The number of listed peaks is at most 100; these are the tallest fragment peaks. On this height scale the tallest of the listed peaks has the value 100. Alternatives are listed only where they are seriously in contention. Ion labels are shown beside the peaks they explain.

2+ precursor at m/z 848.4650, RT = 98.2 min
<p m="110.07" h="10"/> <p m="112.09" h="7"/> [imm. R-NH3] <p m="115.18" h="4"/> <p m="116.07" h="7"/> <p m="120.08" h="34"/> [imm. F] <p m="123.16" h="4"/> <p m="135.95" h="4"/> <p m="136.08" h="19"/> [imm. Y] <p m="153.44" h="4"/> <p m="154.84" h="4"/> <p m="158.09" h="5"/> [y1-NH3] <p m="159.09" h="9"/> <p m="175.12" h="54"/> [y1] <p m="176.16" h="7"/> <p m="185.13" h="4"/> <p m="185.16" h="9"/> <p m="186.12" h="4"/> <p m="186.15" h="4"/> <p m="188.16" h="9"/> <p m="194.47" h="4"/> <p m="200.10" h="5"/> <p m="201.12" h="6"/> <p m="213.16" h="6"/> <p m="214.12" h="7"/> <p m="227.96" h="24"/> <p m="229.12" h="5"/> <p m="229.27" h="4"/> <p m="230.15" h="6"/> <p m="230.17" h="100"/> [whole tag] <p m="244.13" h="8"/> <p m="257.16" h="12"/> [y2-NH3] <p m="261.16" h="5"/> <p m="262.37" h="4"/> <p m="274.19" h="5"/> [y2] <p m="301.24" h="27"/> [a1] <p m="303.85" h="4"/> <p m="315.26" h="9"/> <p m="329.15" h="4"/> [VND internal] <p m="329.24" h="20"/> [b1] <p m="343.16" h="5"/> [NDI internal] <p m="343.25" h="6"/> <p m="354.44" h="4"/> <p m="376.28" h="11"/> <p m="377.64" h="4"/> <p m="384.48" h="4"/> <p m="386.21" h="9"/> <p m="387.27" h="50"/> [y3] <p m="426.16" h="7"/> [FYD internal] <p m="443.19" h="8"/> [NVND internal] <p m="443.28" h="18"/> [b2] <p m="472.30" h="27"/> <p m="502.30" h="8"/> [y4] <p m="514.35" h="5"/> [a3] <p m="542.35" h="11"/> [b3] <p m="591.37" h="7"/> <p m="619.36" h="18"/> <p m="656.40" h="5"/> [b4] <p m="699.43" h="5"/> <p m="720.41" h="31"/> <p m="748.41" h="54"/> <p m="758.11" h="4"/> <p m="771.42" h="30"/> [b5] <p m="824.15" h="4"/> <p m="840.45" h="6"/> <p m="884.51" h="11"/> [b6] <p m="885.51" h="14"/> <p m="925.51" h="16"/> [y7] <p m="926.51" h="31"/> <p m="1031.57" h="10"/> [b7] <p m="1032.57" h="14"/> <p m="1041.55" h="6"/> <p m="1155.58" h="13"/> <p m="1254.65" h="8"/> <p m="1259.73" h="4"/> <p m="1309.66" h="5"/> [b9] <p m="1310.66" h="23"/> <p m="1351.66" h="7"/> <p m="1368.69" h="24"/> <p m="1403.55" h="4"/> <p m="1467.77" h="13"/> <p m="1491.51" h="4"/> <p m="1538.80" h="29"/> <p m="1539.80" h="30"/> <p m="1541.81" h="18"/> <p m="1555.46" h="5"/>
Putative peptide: (tmt)-VNVNDIFYDLVR - 99%
Error: -2.4 ppm; Species: Drosophila melanogaster; Neutral mass: 1694.915 Da; Residues the ladder does not order: none

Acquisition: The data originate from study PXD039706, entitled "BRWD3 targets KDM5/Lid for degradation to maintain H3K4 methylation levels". The sample was taken from Drosophila melanogaster. Sample details: material: embryos; time: 18-24 h after egg laying; extract: anti-HA immunoprecipitation; mixed conditions: BRWD3-HA IP and Oregon-R control IP, 3 replicates each. Digestion protease: trypsin. Mass spectrometer Orbitrap Fusion, fragmentation HCD.